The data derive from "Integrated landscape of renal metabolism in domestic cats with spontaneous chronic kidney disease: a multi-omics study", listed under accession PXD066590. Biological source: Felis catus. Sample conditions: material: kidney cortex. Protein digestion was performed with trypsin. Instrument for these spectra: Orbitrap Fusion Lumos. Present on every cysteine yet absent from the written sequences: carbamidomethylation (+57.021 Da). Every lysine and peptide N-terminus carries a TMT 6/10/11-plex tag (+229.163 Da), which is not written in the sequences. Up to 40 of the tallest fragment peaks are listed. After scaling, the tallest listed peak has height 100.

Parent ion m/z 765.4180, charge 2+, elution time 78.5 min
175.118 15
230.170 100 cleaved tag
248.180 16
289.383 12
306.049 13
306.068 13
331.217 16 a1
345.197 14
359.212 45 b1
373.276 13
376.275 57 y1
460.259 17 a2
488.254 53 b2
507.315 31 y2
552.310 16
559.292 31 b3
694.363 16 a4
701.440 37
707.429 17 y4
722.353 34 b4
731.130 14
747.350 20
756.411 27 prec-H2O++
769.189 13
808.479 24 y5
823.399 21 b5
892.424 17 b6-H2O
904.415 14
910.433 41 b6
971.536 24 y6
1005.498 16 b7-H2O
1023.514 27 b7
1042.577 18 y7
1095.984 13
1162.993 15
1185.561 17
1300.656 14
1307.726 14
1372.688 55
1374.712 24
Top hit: EEAYTSIMK [high, 99%]
Formula: C62[13C]8H114N12[15N]2O21S
Monoisotopic mass: 1528.8213 Da
Explained intensity: 64%
Bonds covered: 8 of 8
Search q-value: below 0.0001
From protein: PROP1-like PPR domain-containing protein (LRPPRC, A0ABI7XU63)
Residues: 1328-1336
Taxon: Felis catus
Measured neutral mass: 1528.821 Da
Order not shown by the fragments: none